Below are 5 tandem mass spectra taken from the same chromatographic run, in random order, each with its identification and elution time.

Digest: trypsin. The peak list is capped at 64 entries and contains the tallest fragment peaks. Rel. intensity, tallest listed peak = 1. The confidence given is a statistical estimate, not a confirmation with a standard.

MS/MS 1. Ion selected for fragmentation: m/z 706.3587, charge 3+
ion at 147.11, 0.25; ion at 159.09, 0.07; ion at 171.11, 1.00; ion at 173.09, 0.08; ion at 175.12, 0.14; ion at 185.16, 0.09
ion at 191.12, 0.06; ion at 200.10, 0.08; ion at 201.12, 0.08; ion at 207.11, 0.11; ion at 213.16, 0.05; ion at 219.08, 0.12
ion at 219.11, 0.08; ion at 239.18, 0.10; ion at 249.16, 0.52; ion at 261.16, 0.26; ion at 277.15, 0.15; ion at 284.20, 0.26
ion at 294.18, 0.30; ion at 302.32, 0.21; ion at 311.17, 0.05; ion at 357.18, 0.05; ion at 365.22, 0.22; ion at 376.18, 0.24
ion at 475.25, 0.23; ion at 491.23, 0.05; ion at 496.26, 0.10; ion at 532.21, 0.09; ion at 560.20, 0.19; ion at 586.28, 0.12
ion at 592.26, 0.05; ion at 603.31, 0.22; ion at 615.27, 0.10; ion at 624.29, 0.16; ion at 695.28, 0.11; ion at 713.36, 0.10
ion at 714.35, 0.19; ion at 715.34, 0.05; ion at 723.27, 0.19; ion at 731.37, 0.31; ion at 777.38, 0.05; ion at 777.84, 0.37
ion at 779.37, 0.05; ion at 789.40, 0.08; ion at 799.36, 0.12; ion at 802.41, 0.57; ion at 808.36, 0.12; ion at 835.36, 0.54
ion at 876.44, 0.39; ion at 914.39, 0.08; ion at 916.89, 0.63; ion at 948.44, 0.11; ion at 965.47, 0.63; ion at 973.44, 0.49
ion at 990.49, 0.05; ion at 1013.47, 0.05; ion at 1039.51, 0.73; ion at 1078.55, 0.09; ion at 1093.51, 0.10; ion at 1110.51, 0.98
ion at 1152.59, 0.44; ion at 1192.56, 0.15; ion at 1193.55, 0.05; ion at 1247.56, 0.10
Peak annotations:
y(1) 147.11
y(2) 261.16
y(3) 376.18
y(4) 475.25
y(5) 603.31
y(6) 731.37
y(7) 802.41
y(8) 965.47
y(9) 1078.55
b(2) 171.11
b(5) 592.26
b(7) 777.38
b(8) 876.44
b(9) 1039.51
b(10) 1152.59
y(5)-NH3 586.28
y(6)-H2O 713.36
y(6)-NH3 714.35
y(6)-H2O(2+) 357.18
y(8)-NH3 948.44
AQ internal 200.10
YI-CO internal 249.16
YI internal 277.15
YAQQ internal 491.23
Putative peptide: GLEEYKGVYIYAQQVDNK
How sure: very high
Next best: n/a
Recorded at 81.1 min

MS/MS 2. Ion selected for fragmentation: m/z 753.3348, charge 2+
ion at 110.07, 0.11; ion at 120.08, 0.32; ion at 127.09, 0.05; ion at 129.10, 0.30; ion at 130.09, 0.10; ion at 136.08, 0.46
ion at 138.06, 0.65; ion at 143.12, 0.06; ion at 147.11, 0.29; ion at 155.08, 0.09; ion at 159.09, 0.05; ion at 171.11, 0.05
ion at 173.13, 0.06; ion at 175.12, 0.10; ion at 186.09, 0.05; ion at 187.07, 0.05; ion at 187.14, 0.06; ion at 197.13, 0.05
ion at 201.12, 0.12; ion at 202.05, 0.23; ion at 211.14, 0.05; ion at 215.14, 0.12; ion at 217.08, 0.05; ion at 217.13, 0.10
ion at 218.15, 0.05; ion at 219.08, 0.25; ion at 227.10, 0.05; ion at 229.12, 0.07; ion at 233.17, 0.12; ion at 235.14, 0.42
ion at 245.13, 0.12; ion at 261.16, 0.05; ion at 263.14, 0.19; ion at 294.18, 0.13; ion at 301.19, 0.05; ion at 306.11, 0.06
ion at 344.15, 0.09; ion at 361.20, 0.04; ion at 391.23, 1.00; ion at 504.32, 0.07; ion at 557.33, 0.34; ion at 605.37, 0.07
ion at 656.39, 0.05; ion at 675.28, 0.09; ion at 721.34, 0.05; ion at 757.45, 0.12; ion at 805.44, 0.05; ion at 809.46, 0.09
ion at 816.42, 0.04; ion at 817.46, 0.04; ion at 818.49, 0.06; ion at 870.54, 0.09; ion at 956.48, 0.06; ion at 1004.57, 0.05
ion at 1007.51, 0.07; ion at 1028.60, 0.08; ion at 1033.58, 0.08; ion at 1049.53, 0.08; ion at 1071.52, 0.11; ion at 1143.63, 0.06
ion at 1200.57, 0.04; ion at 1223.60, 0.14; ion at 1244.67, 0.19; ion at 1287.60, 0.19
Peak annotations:
y(1) 147.11
y(2) 294.18
y(3) 391.23
y(4) 504.32
y(5) 605.37
y(7) 809.46
y(8) 956.48
y(9) 1071.52
y(10) 1200.57
y(11) 1287.60
b(2) 219.08
b(3) 306.11
y(1)-H2O 129.10
y(1)-NH3 130.09
y(11)-CH4SO 1223.60
parent-CH4SO(2+) 721.34
imm F 120.08
Putative peptide: SMSEDM(+15.99)GFTIPFK
How sure: very high
Next best: n/a
Recorded at 89.8 min

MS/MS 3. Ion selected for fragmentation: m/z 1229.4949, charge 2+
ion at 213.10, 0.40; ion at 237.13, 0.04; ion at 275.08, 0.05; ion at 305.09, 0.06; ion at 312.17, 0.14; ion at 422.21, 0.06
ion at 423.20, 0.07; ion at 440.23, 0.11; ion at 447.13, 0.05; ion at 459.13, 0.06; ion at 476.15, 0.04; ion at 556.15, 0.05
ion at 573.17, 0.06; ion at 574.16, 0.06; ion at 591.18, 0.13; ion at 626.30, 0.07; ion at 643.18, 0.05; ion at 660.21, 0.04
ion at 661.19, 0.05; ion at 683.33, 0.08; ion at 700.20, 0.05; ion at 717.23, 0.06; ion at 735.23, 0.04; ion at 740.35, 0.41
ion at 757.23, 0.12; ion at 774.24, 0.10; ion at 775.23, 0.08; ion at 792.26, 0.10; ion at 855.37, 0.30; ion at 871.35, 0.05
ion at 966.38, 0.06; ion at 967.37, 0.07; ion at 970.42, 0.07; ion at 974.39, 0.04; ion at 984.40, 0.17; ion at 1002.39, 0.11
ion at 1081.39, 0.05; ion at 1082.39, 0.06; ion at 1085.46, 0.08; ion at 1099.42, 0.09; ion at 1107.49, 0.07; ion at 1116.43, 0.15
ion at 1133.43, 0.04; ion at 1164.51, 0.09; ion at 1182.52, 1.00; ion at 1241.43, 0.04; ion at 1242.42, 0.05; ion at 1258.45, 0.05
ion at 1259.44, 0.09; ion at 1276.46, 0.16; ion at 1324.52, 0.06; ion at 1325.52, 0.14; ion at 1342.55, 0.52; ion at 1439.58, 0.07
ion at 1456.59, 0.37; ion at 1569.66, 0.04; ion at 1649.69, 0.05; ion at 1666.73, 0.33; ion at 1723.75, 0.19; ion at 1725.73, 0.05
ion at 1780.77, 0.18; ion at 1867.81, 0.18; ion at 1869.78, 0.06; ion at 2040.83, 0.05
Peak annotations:
y(2) 213.10
y(3) 312.17
y(4) 440.23
y(5) 626.30
y(6) 683.33
y(7) 740.35
y(8) 855.37
y(10) 1085.46
y(11) 1182.52
y(12) 1342.55
y(13) 1456.59
y(14) 1569.66
y(15) 1666.73
y(16) 1723.75
y(17) 1780.77
y(18) 1867.81
b(3) 305.09
b(5) 476.15
b(6) 591.18
b(8) 735.23
b(9) 792.26
b(11) 1002.39
b(12) 1116.43
b(13) 1276.46
y(4)-H2O 422.21
y(4)-NH3 423.20
y(11)-H2O 1164.51
y(12)-H2O 1324.52
y(12)-NH3 1325.52
y(13)-NH3 1439.58
y(15)-NH3 1649.69
b(5)-NH3 459.13
b(6)-H2O 573.17
b(6)-NH3 574.16
b(7)-H2O 660.21
b(7)-NH3 661.19
b(8)-H2O 717.23
b(9)-H2O 774.24
b(9)-NH3 775.23
b(12)-NH3 1099.42
b(13)-H2O 1258.45
b(13)-NH3 1259.44
VH internal 237.13
C(+57.02)N internal 275.08
C(+57.02)NGD internal 447.13
Putative peptide: SGC(+57.02)NGDSGGPLNC(+57.02)PTEDGGWQVHG
How sure: very high
Next best: n/a
Recorded at 75.2 min

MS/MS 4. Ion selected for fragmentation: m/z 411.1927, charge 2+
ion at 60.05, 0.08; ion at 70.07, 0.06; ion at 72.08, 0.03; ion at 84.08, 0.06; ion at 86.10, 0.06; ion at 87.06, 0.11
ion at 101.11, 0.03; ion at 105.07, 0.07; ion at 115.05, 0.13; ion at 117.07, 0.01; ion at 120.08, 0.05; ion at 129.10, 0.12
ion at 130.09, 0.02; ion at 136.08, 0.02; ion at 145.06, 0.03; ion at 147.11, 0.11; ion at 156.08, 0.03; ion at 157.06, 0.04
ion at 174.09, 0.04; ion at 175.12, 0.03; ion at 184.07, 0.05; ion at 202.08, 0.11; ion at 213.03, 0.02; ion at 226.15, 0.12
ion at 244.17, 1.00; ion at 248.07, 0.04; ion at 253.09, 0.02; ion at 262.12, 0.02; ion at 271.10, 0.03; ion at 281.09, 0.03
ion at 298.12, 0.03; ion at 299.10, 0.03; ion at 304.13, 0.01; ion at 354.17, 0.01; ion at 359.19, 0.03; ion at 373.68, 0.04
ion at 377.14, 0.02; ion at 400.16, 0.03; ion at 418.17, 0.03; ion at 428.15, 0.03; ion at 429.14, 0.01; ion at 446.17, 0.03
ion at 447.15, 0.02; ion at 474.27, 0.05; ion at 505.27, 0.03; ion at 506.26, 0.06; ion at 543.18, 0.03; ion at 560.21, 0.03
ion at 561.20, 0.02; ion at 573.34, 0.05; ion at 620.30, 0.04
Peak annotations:
y(1) 147.11
y(2) 244.17
y(3) 359.19
y(4) 506.26
y(5) 620.30
y(6)(2+) 354.17
b(2) 115.05
b(3) 202.08
y(1)-H2O 129.10
y(1)-NH3 130.09
y(2)-H2O 226.15
y(7)-H2O(2+) 373.68
b(3)-H2O 184.07
b(4)-H2O 298.12
b(4)-NH3 299.10
b(5)-NH3 446.17
b(6)-H2O 560.21
b(6)-NH3 561.20
a(2) 87.06
a(3) 174.09
GS-CO internal 117.07
GS internal 145.06
NF internal 262.12
NFD internal 377.14
imm S 60.05
imm P 70.07
imm K-NH3 84.08
imm K 101.11
imm F 120.08
Putative peptide: GGSNFDPK
How sure: high
Next best: n/a
Recorded at 17.1 min

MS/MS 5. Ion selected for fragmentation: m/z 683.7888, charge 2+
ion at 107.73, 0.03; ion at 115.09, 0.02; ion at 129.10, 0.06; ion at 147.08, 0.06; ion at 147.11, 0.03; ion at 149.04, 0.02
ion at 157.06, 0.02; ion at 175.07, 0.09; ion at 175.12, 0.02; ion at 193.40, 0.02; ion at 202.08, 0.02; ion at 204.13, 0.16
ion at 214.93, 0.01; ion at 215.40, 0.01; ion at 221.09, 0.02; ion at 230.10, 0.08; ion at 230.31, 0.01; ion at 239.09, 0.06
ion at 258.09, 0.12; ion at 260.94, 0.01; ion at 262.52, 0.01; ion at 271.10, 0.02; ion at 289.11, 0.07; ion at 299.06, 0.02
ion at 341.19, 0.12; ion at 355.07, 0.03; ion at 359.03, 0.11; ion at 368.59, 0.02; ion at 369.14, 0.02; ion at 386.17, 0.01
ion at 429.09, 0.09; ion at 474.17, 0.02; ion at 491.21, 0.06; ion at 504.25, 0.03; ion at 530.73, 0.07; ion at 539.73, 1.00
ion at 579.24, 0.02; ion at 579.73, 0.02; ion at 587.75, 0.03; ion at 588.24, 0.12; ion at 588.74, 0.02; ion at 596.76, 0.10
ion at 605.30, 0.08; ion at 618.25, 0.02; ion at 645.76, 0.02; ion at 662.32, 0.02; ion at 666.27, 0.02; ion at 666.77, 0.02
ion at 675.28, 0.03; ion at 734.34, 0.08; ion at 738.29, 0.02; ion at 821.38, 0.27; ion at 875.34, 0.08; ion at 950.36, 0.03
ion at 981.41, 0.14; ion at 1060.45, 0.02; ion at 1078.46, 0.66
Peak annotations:
y(1) 147.11
y(2) 204.13
y(3) 341.19
y(4) 504.25
y(5) 605.30
y(6) 734.34
y(7) 821.38
y(8) 981.41
y(8)(2+) 491.21
y(9) 1078.46
y(9)(2+) 539.73
y(10)(2+) 596.76
b(2) 175.07
b(3) 289.11
b(4) 386.17
y(1)-H2O 129.10
y(9)-H2O 1060.45
y(9)-H2O(2+) 530.73
y(10)-H2O(2+) 587.75
y(10)-NH3(2+) 588.24
b(2)-H2O 157.06
b(3)-H2O 271.10
b(4)-NH3 369.14
a(2) 147.08
parent-NH3(2+) 675.28
SN internal 202.08
PC(+57.02)-CO internal 230.10
PC(+57.02) internal 258.09
Putative peptide: SSNPC(+57.02)SETYHGK
How sure: very high
Next best: n/a
Recorded at 10.8 min